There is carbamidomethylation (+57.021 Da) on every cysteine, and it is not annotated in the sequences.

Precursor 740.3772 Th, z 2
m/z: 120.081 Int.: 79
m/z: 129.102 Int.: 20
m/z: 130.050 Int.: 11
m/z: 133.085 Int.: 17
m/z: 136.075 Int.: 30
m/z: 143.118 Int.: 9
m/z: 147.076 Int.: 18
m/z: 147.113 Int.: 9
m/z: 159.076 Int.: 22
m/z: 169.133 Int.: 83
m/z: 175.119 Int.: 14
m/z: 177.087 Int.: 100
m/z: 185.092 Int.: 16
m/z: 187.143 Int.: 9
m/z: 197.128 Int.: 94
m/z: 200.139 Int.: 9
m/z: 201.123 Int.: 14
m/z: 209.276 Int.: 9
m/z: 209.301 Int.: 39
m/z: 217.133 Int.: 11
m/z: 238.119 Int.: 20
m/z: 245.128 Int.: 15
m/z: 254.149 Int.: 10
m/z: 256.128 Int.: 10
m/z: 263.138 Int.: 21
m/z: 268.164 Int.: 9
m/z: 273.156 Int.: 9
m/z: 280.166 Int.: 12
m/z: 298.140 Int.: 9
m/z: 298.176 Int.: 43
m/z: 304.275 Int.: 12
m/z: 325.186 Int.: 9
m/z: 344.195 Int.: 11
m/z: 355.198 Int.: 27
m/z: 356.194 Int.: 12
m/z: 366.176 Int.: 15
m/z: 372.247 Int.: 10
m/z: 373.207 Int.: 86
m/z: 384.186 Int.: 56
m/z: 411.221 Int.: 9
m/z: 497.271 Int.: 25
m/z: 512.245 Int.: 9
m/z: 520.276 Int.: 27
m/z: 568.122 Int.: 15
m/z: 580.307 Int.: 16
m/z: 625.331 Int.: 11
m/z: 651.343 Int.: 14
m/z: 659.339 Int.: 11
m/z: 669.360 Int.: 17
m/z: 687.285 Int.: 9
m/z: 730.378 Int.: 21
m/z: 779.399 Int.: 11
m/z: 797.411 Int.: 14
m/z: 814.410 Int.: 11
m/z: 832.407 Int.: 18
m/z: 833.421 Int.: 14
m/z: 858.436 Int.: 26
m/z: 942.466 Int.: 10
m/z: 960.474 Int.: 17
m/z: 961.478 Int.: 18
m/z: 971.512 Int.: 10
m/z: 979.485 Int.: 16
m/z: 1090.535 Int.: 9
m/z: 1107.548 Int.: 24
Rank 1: GAPSAQLTAYFPVTG [near certain, 99%]
Elemental formula: C68H102N16O21
Theoretical neutral mass: 1478.7405 Da
Error: -0.5 ppm
Bond coverage: 7 of 14
Source protein: Rhoptry kinase family protein ROP11 (Incomplete catalytic triad) (TGGT1_227810, S7W5X8)
Taxon: Toxoplasma gondii
Order taken from the database: G1-A5, T8-A9, P12-V13, T14-G15
Identified fragments:
* 120.081 = immonium F
* 136.075 = immonium Y
* 159.076 = y2-H2O+
* 177.087 = y2+
* 238.119 = internal APS-H2O
* 256.128 = internal APS
* 280.166 = internal PVT-H2O
* 298.176 = internal PVT
* 344.195 = internal FPV
* 355.198 = y4-H2O+
* 356.194 = a5+
* 366.176 = b5-H2O+
* 373.207 = y4+
* 384.186 = b5+
* 497.271 = internal PSAQL
* 512.245 = b6+
* 520.276 = y5+
* 625.331 = b7+
* 779.399 = b9-H2O+
* 797.411 = b9+
* 942.466 = b10-H2O+
* 960.474 = b10+
* 961.478 = b10+ iso1
* 1107.548 = b11+

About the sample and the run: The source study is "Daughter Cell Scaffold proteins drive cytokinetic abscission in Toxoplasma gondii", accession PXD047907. The sample originates from Toxoplasma gondii GT1. The sample: material: tachyzoites. Digested with trypsin. MS/MS acquired on Q Exactive.